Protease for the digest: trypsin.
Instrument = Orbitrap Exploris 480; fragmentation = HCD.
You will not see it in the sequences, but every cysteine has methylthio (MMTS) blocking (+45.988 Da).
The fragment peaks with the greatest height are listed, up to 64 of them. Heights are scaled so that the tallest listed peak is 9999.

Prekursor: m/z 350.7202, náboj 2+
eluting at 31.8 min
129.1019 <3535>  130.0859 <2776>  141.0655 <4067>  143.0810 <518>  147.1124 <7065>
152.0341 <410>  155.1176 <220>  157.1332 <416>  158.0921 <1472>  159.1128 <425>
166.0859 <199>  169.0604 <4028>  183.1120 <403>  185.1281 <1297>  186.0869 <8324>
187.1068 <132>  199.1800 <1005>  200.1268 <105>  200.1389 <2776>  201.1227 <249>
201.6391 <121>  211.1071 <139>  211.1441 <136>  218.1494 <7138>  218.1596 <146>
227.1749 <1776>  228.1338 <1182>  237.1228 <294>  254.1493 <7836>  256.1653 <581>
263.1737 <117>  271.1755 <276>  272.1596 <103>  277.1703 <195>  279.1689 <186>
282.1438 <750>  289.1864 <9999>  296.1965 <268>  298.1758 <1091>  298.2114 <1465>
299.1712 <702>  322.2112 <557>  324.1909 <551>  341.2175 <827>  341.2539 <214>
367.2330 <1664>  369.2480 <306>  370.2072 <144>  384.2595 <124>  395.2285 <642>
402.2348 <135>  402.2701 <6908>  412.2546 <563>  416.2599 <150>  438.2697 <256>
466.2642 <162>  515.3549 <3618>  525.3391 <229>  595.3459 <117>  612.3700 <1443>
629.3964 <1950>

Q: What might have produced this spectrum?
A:
  ANILAAK: good

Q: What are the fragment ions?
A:
129.1019 → y1-H2O
130.0859 → y1-NH3
143.0810 → internal-AA
147.1124 → y1
157.1332 → internal-LA-CO
158.0921 → a2
169.0604 → b2-NH3
185.1281 → internal-LA
186.0869 → b2
199.1800 → internal-IL-CO
200.1389 → y2-H2O
201.1227 → y2-NH3
201.6391 → y4^2
218.1494 → y2
227.1749 → internal-IL
228.1338 → internal-NI
256.1653 → internal-LAA
271.1755 → a3
272.1596 → y3-NH3
282.1438 → b3-NH3
289.1864 → y3
298.2114 → internal-ILA
299.1712 → b3
341.2175 → internal-NIL
369.2480 → internal-ILAA
384.2595 → y4-H2O
395.2285 → b4-NH3
402.2701 → y4
412.2546 → b4
466.2642 → b5-NH3
515.3549 → y5
612.3700 → y6-NH3
629.3964 → y6

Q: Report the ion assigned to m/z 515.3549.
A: The peak at m/z 515.3549 is y5: the last 5 residues (ILAAK), charge 1+.

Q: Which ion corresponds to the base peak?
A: m/z 289.1864, ion y3, the last 3 residues (AAK), charge 1+.

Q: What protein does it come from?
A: T-complex protein 1 subunit epsilon (AXG93_392s1240, A0A176WSJ9), residues 32 to 38; the same sequence is also encoded elsewhere (other genes: 1).

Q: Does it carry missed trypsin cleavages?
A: No site was missed.